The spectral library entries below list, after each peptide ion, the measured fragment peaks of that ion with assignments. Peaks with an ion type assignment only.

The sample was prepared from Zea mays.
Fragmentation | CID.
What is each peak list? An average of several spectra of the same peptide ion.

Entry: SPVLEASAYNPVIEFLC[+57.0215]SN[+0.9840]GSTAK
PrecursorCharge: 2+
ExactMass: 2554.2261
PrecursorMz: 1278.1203
mz: [397.244,510.288,526.282,597.311,598.323,665.303,666.339,684.344,737.374,755.383,825.326,900.430,918.453,938.419,939.419,971.458,1032.490,1085.479,1086.491,1136.521,1196.525,1214.529,1228.609,1269.599,1327.612,1341.689,1342.695,1470.727,1523.726]
h: [0.143,0.104,0.599,0.555,0.280,0.400,0.199,0.139,0.458,0.485,0.524,0.191,0.555,0.220,0.256,0.132,1.000,0.170,0.195,0.102,0.112,0.269,0.339,0.270,0.317,0.111,0.168,0.103,0.154]
annotation: ["b4","internal PVLEA","b5","b6","b6 13C","y7","b7-H2O","b7","b8-H2O","b8","y8","b9-H2O","b9","y9","y9 13C","y18-NH3²⁺","b10","y10","y10 13C","y21²⁺","y11-H2O","y11","b12","precursor-NH3²⁺","y12","b13","b13 13C","b14","y14"]
Match probability: 90%
Other contenders: PSVLEASAYNPVIEFLC[+57.0215]SN[+0.9840]GSTAK 10%

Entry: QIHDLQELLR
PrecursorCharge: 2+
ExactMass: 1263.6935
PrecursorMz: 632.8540
mz: [476.220,477.205,479.258,503.768,512.275,513.292,530.320,579.310,607.323,623.836,624.334,658.377,771.459,847.380,869.474,886.490,1023.544,1136.636]
h: [0.060,0.163,0.069,0.087,0.466,0.115,0.116,0.064,0.063,0.494,1.000,0.322,0.342,0.070,0.091,0.735,0.440,0.069]
annotation: ["b4-H2O","b4-NH3","internal IHDL","y8-NH3²⁺","y8²⁺","y4-NH3","y4","a5","b5","precursor-H2O²⁺","precursor-NH3²⁺","y5","y6","b7-NH3","y7-NH3","y7","y8","y9"]
Match probability: 99%

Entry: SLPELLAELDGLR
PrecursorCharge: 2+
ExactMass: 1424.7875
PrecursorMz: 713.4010
mz: [199.105,227.099,345.219,427.212,460.243,512.302,522.284,524.298,540.294,573.327,604.327,613.334,635.367,653.342,702.367,724.412,773.404,886.487,999.570,1128.610,1225.666]
h: [0.031,0.084,0.083,0.052,0.066,0.033,0.054,0.055,0.061,0.123,0.072,1.000,0.045,0.043,0.315,0.025,0.615,0.452,0.271,0.090,0.140]
annotation: ["internal PE-CO","internal PE","y3","b4","y4","a5","b5-H2O","internal PELLA","b5","y5","y11-H2O²⁺","y11²⁺","b6-H2O","internal PELLAE","y6","b7","y7","y8","y9","y10","y11"]
Match probability: 99%